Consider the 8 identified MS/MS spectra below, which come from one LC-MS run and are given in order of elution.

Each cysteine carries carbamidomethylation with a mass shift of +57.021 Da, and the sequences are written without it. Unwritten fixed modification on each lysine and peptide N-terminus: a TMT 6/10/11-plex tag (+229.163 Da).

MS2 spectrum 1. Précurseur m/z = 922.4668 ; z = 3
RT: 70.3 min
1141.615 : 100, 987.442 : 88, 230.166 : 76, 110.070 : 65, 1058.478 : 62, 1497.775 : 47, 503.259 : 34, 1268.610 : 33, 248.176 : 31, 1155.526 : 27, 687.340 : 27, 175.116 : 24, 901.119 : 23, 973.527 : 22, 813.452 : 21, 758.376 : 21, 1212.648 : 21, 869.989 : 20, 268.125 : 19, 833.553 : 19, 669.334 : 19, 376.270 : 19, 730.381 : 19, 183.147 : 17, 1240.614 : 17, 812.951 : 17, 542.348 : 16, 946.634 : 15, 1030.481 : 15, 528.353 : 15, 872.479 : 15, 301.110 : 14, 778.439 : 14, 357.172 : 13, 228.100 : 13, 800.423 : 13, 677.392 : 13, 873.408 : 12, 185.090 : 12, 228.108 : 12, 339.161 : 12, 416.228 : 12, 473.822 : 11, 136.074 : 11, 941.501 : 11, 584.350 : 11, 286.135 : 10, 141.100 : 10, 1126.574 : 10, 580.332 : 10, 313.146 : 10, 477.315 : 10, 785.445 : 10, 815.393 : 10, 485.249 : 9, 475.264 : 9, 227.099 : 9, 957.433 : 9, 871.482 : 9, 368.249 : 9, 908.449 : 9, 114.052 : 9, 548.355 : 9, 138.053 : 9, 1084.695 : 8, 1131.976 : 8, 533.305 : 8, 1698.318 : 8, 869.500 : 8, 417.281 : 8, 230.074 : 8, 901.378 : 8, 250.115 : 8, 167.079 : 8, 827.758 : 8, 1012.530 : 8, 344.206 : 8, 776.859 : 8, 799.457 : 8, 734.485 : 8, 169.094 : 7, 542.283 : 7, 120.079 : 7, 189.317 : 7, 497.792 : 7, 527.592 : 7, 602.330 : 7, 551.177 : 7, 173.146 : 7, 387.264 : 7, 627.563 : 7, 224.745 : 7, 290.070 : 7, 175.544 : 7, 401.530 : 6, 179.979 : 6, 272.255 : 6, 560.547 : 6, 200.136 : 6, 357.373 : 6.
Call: EGSPSAGGDAPIPSTAPATSALQQGLR, secure
Residues whose order the peaks leave open: E1-G2, P4-S5, G8-D9, P13-T15, P17-A18, A21-L26
Interpreted peaks: 175.116 is y1, 785.445 is y7, 872.479 is y8, 973.527 is y9, 1141.615 is y11, 1212.648 is y12, 1497.775 is y15, 416.228 is b2, 503.259 is b3, 687.340 is b5, 758.376 is b6, 815.393 is b7, 987.442 is b9, 1058.478 is b10, 1155.526 is b11, 1268.610 is b12, 485.249 is b3-H2O, 669.334 is b5-H2O, 475.264 is a3, 730.381 is a6, 1030.481 is a10, 1240.614 is a12, 230.074 is internal GGD, 268.125 is internal PST-H2O, 286.135 is internal PST, 301.110 is internal AGGD, 313.146 is internal PSAG, 357.172 is internal PSTA, 230.166 is intact tag

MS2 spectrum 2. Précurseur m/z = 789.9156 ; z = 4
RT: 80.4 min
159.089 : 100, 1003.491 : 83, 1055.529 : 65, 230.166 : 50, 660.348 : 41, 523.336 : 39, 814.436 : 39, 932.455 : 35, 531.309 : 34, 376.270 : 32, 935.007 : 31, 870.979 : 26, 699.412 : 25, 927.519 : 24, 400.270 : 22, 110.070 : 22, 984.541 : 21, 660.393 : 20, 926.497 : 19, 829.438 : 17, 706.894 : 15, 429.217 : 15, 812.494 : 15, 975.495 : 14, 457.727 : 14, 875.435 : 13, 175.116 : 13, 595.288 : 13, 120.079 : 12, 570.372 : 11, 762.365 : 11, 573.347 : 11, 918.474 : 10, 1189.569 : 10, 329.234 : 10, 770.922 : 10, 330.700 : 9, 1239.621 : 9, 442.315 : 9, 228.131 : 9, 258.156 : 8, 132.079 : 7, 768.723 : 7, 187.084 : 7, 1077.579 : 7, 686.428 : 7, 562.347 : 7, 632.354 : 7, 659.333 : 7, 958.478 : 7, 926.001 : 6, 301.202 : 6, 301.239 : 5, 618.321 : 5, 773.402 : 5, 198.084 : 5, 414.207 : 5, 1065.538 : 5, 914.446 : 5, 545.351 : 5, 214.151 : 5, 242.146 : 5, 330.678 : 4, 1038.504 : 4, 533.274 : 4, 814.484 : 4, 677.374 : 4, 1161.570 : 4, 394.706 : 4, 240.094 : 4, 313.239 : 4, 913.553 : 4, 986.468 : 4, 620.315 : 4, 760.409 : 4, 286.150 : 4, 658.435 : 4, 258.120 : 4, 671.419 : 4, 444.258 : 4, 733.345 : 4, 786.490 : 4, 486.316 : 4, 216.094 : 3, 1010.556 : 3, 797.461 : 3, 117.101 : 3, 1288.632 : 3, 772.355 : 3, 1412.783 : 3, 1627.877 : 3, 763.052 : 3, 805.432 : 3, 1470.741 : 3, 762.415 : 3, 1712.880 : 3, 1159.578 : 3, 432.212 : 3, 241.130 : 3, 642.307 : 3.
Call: AVMEQSGAWVQLSQKPEGINLQER, secure
Residues whose order the peaks leave open: Q5-S6, G18-I19, N20-L21, Q22-E23
Interpreted peaks: 175.116 is y1, 432.212 is y3, 659.333 is y5, 829.438 is y7, 958.478 is y8, 1055.529 is y9, 1412.783 is y10, 706.894 is y10++, 770.922 is y11++, 1627.877 is y12, 814.436 is y12++, 870.979 is y13++, 935.007 is y14++, 984.541 is y15++, 1077.579 is y16++, 301.202 is b1, 400.270 is b2, 531.309 is b3, 660.348 is b4, 875.435 is b6, 932.455 is b7, 1003.491 is b8, 1189.569 is b9, 1288.632 is b10, 414.207 is y3-H2O, 642.307 is y5-NH3, 1038.504 is y9-NH3, 762.415 is y11-NH3++, 805.432 is y12-H2O++, 926.001 is y14-H2O++, 926.497 is y14-NH3++, 914.446 is b7-H2O, 986.468 is b8-NH3, 632.354 is a4, 975.495 is a8, 1161.570 is a9, 198.084 is internal QS-H2O, 214.151 is internal QL-CO, 216.094 is internal QS, 228.131 is internal VQ, 242.146 is internal QL, 258.120 is internal AW, 258.156 is internal WV-CO, 286.150 is internal WV, 486.316 is internal QK, 573.347 is internal SQK, 686.428 is internal LSQK, 159.089 is immonium W, 230.166 is intact tag

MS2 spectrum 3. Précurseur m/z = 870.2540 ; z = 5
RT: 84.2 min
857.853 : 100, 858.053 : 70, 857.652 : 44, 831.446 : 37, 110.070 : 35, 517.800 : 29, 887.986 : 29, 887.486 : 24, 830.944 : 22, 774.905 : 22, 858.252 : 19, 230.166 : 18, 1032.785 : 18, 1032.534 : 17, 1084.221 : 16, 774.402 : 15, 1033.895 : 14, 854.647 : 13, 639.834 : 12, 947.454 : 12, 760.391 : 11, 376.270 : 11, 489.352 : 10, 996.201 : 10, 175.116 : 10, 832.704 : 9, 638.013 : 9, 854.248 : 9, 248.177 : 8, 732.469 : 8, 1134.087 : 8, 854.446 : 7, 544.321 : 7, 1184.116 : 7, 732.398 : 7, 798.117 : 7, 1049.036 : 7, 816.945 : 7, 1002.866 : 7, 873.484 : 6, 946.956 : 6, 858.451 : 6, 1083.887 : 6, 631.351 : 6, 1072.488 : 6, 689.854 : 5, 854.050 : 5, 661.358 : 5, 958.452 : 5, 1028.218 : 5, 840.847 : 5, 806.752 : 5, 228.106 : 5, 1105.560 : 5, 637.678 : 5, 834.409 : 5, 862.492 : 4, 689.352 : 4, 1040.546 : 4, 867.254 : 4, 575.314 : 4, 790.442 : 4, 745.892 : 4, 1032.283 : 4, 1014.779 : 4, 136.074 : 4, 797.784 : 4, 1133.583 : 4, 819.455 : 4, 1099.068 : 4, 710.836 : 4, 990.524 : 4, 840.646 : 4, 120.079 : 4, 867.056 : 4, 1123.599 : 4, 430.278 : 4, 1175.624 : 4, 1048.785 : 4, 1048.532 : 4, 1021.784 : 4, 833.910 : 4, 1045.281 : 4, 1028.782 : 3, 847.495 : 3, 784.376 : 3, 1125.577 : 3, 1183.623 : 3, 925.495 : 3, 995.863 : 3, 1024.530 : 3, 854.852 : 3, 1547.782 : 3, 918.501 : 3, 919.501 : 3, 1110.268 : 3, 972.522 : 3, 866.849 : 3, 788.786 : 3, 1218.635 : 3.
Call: SLNSEM(ox)DNILANLRLPAKPEVSSDEDVQYRVITR, probable
Residues whose order the peaks leave open: S1-L2, M6-L10, A11-L15, P19-E20, S22-D24, V27-T33
Interpreted peaks: 175.116 is y1, 517.800 is y8++, 575.314 is y9++, 639.834 is y10++, 784.376 is y13++, 833.910 is y14++, 946.956 is y16++, 1125.577 is y17++, 774.402 is y18+++, 806.752 is y19+++, 995.863 is y24+++, 430.278 is b2, 544.321 is b3, 631.351 is b4, 760.391 is b5, 790.442 is y6-NH3, 918.501 is y7-NH3, 958.452 is b7-CH4SO, 1072.488 is b8-CH4SO, 1040.546 is b17-H2O++, 732.398 is a5, 866.849 is precursor-NH3^5, 136.074 is immonium Y, 230.166 is intact tag, 834.409 is y14++ M+1, 867.056 is precursor-NH3^5 M+1, 867.254 is precursor-NH3^5 M+2, 919.501 is y7-NH3 M+1, 947.454 is y16++ M+1, 996.201 is y24+++ M+1

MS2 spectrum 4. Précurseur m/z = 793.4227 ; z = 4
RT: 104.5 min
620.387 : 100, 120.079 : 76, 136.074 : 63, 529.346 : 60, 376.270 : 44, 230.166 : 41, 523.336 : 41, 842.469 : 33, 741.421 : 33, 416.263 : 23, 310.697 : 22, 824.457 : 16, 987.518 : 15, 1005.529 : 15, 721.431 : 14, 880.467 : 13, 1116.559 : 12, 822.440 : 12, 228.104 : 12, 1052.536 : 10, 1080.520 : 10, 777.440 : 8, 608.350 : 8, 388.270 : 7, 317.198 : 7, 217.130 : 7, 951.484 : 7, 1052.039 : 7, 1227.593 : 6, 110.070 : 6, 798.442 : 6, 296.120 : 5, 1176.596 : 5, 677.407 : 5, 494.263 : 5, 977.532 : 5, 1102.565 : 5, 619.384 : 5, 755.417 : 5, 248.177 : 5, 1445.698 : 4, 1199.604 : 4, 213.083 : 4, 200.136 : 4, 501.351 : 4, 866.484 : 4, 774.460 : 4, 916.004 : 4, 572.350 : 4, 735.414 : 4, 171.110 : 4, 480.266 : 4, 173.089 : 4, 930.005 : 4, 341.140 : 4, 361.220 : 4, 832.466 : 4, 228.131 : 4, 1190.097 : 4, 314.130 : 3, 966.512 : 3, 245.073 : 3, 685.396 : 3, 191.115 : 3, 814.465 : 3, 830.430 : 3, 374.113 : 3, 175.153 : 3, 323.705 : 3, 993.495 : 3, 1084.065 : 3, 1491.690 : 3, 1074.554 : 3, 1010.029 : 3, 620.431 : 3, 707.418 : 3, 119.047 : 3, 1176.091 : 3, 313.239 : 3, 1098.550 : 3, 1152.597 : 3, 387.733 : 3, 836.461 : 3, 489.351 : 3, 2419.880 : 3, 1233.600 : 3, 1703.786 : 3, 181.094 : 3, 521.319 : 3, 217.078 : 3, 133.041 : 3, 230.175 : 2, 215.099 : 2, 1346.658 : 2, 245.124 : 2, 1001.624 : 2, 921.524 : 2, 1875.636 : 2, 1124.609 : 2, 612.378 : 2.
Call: SVLPDTYFSYKVDEEFATPFK, probable
Residues whose order the peaks leave open: P4-D5, Y10-K11
Interpreted peaks: 376.270 is y1, 523.336 is y2, 620.387 is y3, 310.697 is y3++, 721.431 is y4, 361.220 is y4++, 966.512 is y12++, 1010.029 is y13++, 317.198 is b1, 416.263 is b2, 529.346 is b3, 741.421 is b5, 842.469 is b6, 1005.529 is b7, 1152.597 is b8, 880.467 is b11++, 930.005 is b12++, 987.518 is b13++, 1052.039 is b14++, 1116.559 is b15++, 1190.097 is b16++, 774.460 is y5-H2O, 387.733 is y5-H2O++, 921.524 is y6-H2O, 1074.554 is y14-H2O++, 824.457 is b6-H2O, 388.270 is a2, 501.351 is a3, 977.532 is a7, 173.089 is internal AT, 213.083 is internal PD, 215.099 is internal VD, 217.078 is internal DT, 217.130 is internal PF-CO, 245.073 is internal DE, 245.124 is internal PF, 296.120 is internal PDT-H2O, 314.130 is internal PDT, 374.113 is internal DEE, 521.319 is internal YK, 572.350 is internal KVD, 608.350 is internal SYK, 707.418 is internal SYKV, 735.414 is internal YKVD, 755.417 is internal FSYK, 120.079 is immonium F, 136.074 is immonium Y, 230.166 is intact tag, 1052.536 is b14++ M+1

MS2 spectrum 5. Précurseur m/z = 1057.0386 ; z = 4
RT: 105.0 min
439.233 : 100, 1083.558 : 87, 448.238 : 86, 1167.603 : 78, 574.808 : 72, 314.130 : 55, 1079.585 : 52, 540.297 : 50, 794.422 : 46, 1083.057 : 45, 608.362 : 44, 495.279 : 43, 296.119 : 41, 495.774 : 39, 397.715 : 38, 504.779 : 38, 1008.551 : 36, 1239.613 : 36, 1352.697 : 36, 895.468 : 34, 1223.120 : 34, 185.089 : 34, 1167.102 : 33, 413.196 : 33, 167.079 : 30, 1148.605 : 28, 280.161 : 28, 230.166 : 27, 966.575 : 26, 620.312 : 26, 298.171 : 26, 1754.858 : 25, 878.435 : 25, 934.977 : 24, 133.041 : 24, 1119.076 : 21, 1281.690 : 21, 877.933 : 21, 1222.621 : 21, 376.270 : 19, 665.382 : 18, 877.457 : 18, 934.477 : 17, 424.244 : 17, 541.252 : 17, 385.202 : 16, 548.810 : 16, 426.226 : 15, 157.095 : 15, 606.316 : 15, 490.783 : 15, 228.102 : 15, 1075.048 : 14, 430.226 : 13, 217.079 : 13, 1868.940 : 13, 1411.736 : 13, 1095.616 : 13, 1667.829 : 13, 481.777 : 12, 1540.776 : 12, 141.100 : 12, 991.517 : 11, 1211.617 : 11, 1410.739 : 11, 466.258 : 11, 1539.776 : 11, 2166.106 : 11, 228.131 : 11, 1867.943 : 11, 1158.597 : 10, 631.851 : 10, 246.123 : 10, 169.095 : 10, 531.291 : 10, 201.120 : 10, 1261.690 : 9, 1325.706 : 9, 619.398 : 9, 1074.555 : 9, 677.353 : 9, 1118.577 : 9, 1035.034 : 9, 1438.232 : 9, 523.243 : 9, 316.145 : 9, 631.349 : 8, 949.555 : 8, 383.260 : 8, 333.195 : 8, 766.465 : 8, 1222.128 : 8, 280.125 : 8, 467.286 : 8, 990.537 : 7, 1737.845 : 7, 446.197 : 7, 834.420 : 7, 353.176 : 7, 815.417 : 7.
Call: GHALGETLACLPSEVQPAPSLLSQEEWESLFSRK, secure
Residues whose order the peaks leave open: G1-H2, P12-Q16, P19-L21, S29-L30, S32-R33
Interpreted peaks: 376.270 is y1, 619.398 is y3, 766.465 is y4, 966.575 is y6, 1095.616 is y7, 1281.690 is y8, 1410.739 is y9, 1539.776 is y10, 1667.829 is y11, 834.420 is y11++, 1754.858 is y12, 877.933 is y12++, 1867.943 is y13, 934.477 is y13++, 1083.057 is y16++, 1118.577 is y17++, 1167.102 is y18++, 424.244 is b2, 495.279 is b3, 608.362 is b4, 665.382 is b5, 333.195 is b5++, 794.422 is b6, 397.715 is b6++, 895.468 is b7, 448.238 is b7++, 1008.551 is b8, 504.779 is b8++, 1079.585 is b9, 540.297 is b9++, 1239.613 is b10, 620.312 is b10++, 1352.697 is b11, 949.555 is y6-NH3, 1737.845 is y12-NH3, 1158.597 is y18-NH3++, 1222.128 is y19-H2O++, 1222.621 is y19-NH3++, 877.457 is b7-H2O, 439.233 is b7-H2O++, 990.537 is b8-H2O, 495.774 is b8-H2O++, 531.291 is b9-H2O++, 467.286 is a3, 1211.617 is a10, 141.100 is internal PA-CO, 157.095 is internal PS-CO, 167.079 is internal PS-H2O, 169.095 is internal PA, 185.089 is internal PS, 201.120 is internal SL, 217.079 is internal SE, 228.131 is internal VQ, 280.161 is internal LPS-H2O, 296.119 is internal PSE-H2O, 298.171 is internal LPS, 314.130 is internal PSE, 316.145 is internal SEV, 353.176 is internal PAPS, 413.196 is internal PSEV, 446.197 is internal TLAC, 466.258 is internal PAPSL, 541.252 is internal PSEVQ, 133.041 is immonium C(cam), 230.166 is intact tag, 878.435 is y12++ M+1, 934.977 is y13++ M+1, 1083.558 is y16++ M+1, 1119.076 is y17++ M+1, 1167.603 is y18++ M+1, 1223.120 is y19-NH3++ M+1, 1411.736 is y9 M+1, 1540.776 is y10 M+1, 1868.940 is y13 M+1

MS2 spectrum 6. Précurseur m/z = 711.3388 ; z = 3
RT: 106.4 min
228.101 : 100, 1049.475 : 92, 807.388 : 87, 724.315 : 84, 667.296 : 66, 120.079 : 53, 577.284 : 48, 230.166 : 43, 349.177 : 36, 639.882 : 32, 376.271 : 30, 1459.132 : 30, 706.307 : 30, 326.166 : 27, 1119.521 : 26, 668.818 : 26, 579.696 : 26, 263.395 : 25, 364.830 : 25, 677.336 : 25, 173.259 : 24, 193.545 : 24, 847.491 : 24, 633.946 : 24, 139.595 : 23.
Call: CYNGPLDLVFM(ox)IDSSR, probable
Residues whose order the peaks leave open: C1-N3, P5-D7, L8-M11, I12-D13, S14-R16
Interpreted peaks: 349.177 is y3, 577.284 is y5, 667.296 is b3, 724.315 is b4, 1049.475 is b7, 807.388 is y7-CH4SO, 706.307 is b4-H2O, 326.166 is internal PLD, 120.079 is immonium F, 230.166 is intact tag

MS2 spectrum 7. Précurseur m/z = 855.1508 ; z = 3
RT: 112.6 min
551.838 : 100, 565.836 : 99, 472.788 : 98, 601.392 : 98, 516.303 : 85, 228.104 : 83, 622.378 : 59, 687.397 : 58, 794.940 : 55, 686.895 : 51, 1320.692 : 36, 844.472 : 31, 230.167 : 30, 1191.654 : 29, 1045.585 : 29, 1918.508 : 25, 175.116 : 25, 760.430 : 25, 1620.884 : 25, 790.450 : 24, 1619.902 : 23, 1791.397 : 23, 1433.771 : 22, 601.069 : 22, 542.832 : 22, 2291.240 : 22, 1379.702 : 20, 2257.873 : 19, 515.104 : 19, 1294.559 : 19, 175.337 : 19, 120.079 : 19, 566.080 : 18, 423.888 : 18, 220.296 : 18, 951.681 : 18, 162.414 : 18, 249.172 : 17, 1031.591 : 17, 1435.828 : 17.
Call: EKLDSVIEFSIQDSLLIR, probable
Residues whose order the peaks leave open: E1-D4, S10-I11, Q12-D13, S14-I17
Interpreted peaks: 175.116 is y1, 601.392 is y5, 844.472 is y7, 1191.654 is y10, 1320.692 is y11, 1433.771 is y12, 472.788 is b4++, 1031.591 is b5, 516.303 is b5++, 565.836 is b6++, 622.378 is b7++, 686.895 is b8++, 760.430 is b9++, 249.172 is y4-NH3++, 794.940 is b10-H2O++, 120.079 is immonium F, 230.167 is intact tag, 687.397 is b8++ M+1

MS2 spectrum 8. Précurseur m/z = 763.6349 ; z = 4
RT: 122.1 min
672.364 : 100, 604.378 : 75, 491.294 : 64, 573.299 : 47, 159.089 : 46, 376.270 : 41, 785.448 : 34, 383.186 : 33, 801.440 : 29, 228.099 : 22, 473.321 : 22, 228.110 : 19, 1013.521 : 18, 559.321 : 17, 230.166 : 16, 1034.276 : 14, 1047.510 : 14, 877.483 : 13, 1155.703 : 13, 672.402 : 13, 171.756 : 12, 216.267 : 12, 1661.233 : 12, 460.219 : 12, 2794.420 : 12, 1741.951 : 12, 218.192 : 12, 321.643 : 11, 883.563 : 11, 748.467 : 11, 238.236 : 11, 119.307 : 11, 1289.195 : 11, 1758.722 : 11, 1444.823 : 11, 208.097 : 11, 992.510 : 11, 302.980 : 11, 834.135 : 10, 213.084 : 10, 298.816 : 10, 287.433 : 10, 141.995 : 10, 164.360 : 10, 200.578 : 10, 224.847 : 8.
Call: DDLVLM(ox)DSPGIDVTTELDSWIDK, probable
Residues whose order the peaks leave open: D1-D2, M6-D7, S8-L17, S19-W20
Interpreted peaks: 376.270 is y1, 491.294 is y2, 604.378 is y3, 877.483 is y5, 992.510 is y6, 460.219 is b2, 573.299 is b3, 672.364 is b4, 785.448 is b5, 1047.510 is b7, 383.186 is internal PGID, 159.089 is immonium W, 230.166 is intact tag

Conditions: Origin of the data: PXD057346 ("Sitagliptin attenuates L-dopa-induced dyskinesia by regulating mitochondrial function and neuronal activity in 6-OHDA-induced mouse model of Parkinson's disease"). Taxonomy: Mus musculus. Conditions of this sample: run type: fraction series; material: striatum; mixed conditions: vehicle + L-dopa and sitagliptin + L-dopa; fraction: fraction 11. Proteolytic enzyme: trypsin. Fragmentation by HCD; spectra measured on Orbitrap Exploris 240.